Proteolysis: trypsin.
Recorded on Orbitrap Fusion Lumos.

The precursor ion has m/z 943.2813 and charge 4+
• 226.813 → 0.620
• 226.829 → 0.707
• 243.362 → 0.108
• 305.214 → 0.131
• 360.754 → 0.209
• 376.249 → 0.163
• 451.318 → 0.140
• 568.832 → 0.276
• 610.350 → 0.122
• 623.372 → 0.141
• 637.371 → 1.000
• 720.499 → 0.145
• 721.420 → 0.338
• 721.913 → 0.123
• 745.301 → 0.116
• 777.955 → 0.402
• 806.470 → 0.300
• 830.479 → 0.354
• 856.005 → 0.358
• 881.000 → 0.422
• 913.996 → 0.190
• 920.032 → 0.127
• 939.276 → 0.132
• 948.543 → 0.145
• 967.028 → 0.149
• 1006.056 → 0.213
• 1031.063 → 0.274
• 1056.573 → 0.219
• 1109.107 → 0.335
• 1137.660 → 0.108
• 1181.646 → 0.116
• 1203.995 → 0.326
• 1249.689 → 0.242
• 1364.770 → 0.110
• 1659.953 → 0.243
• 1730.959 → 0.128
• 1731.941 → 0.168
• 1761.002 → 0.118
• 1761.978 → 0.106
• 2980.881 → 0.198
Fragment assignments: tag ion = 305.21, y3^2 = 360.75, b1 = 376.25, y7^2 = 568.83, b3 = 610.35, b7^2 = 637.37, y3 = 720.50, b9^2 = 721.42, b10^2 = 777.96, b11^2 = 806.47, y12^2 = 830.48, b12^2 = 856.01, y13^2 = 881.00, b14^2 = 920.03, b15^2 = 948.54, y9 = 1364.77, y12 = 1659.95, y13 = 1761.00
Candidates, best first:
* [TMTpro]-AAYSSGK[TMTpro]PAIGVGAGNTPVVIDETADIK[TMTpro]R [very likely]
Mods: a TMTpro tag on the N-terminus, a TMTpro tag on K7 and a TMTpro tag on K28; Backbone bonds with an ion: 14 of 28; Residues whose order the peaks leave open: A2-Y3, S4-K7, P8-A9, G13-A14, P18-V20, I21-D22, E23-D26, I27-R29